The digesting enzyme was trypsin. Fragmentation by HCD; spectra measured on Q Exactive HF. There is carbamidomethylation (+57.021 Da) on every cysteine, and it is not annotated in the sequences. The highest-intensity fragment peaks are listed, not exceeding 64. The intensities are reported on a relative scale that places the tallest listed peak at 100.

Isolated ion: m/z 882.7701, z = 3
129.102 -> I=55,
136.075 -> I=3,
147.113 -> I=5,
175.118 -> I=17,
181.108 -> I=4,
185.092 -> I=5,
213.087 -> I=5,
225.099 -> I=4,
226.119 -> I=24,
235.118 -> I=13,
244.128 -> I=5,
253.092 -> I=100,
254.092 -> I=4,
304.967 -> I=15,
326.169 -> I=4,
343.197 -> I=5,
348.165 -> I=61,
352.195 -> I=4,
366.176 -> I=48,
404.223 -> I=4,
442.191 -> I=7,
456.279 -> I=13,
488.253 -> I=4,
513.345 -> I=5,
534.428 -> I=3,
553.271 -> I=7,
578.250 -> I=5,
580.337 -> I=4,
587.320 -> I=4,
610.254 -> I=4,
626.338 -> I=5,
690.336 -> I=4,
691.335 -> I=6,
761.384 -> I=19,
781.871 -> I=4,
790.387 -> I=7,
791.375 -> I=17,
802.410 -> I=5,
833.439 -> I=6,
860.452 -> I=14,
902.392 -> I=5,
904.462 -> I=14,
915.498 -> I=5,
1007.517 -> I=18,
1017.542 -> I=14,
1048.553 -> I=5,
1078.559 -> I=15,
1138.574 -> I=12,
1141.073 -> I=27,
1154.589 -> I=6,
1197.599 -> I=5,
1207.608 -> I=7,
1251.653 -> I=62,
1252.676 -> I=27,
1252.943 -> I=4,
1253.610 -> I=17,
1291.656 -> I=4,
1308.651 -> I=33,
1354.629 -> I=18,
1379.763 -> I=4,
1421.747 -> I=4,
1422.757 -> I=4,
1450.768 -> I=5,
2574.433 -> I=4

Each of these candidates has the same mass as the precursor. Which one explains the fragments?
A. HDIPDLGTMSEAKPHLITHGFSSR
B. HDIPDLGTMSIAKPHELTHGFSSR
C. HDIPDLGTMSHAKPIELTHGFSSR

Answer: A, HDIPDLGTMSEAKPHLITHGFSSR. Looking at matched b and y ions, we get 17 for A, 11 for B and 11 for C.

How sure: very high
Peak annotations:
y1: 175.118
internal PD-CO: 185.092
internal PD: 213.087
a2: 225.099
internal PH: 235.118
b2: 253.092
internal DIP: 326.169
b3-H2O: 348.165
internal ITH: 352.195
b3: 366.176
y5: 553.271
b5: 578.250
y11^2: 626.338
y6: 690.336
b6: 691.335
y7: 791.375
y8: 904.462
y9: 1017.542
y21^2: 1141.073
y10: 1154.589
y22^2: 1197.599
y11: 1251.653
y12: 1379.763
y13: 1450.768